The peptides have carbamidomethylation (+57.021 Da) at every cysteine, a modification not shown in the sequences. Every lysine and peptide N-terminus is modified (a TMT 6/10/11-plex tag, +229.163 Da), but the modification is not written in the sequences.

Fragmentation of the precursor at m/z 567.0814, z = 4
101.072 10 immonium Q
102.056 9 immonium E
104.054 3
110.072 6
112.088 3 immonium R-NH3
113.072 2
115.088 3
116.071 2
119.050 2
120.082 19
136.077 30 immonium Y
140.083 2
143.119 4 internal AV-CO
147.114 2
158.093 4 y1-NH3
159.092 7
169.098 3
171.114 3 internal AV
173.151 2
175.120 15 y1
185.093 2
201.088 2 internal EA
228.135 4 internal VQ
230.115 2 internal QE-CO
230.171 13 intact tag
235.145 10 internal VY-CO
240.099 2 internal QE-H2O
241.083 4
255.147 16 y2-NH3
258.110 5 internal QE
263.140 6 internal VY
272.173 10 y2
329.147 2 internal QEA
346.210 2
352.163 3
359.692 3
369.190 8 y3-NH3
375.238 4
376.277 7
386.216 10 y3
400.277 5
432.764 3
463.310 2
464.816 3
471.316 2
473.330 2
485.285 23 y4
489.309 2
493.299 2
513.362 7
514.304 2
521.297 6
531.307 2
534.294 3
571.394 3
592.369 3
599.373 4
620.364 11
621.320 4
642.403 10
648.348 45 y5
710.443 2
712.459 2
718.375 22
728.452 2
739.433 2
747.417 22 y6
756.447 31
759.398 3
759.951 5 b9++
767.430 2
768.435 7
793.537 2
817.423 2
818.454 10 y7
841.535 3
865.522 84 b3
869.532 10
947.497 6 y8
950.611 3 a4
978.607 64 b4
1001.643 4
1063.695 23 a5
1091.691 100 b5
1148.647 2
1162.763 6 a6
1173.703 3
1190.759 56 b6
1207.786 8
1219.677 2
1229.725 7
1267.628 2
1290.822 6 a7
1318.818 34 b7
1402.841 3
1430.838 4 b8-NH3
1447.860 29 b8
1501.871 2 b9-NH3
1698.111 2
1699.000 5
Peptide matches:
  KYDLIVQEAVYVNPR: 99%
Theoretical neutral mass: 2264.2934 Da | Mass error: +1.3 ppm | Matched intensity: 71% | Backbone bonds with an ion: 12 of 14 | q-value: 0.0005

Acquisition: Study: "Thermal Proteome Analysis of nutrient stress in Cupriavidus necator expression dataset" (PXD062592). organism=Cupriavidus necator H16. Experimental condition: strain: H16; material: cells. Cleaved with trypsin. The mass spectrometer was Q Exactive. Charge deconvolution was applied to those fragments whose charge was readable.